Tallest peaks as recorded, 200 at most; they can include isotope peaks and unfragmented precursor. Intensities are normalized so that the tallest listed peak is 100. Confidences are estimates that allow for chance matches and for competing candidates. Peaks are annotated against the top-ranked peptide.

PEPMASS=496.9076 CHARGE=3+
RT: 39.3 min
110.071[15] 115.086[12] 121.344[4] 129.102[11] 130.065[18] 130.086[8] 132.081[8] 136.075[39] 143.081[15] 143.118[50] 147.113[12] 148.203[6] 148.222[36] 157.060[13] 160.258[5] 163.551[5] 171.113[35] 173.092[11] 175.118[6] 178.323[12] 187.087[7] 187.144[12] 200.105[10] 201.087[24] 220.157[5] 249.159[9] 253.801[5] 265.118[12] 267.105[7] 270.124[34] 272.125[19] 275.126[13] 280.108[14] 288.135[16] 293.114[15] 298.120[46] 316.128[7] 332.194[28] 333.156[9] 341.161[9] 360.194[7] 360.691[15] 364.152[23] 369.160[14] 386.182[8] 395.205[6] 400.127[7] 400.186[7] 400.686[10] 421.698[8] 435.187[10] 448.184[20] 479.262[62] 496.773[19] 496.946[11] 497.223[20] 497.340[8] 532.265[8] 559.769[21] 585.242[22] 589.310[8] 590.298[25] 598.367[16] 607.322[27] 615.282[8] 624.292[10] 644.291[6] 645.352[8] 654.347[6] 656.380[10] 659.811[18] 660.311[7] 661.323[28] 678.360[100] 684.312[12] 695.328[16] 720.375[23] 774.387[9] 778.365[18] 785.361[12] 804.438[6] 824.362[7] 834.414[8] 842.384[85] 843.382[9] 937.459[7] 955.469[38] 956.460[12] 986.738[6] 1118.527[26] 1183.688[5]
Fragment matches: y(3) +HEY = 448.18, y(4) +H = 585.24, y(5) +V = 684.31, y(6) +T = 785.36, y(7) +G = 842.38, y(7)^2 = 421.70, y(8) +L = 955.47, y(9) +Y = 1118.53, y(9)^2 = 559.77, y(10)^2 +E = 624.29, y(11)^2 +A = 659.81, y(12)^2 +A = 695.33, b(2) +VA = 171.11, y(2)-H2O = 293.11, y(7)-H2O = 824.36, y(8)-H2O = 937.46, y(10)-H2O^2 = 615.28, a(2) = 143.12, internal-AAE = 272.13, internal-AEY = 364.15, internal-GTVH = 395.21, internal-AAEY = 435.19, H immonium = 110.07, Y immonium = 136.08, y(11)^2 isotope = 660.31, y(7) isotope = 843.38
Sequence: VAAEYLGTVHHEY
Conf.: 0.99
Runners-up: n/a
Modifications: none
Calculated monoisotopic mass: 1487.7045 Da
Share of listed intensity explained: 36%
Backbone bonds with an ion: 10 of 12
Neutral mass: 1487.701 Da

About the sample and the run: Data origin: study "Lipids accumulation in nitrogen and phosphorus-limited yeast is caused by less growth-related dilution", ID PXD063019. The study's record names Yarrowia lipolytica and Rhodotorula toruloides. Sample conditions: strain: IFO0880; material: cells; method: label-free data-dependent acquisition, Orbitrap Fusion Lumos. Proteolytic enzyme: trypsin. Frag. method: HCD.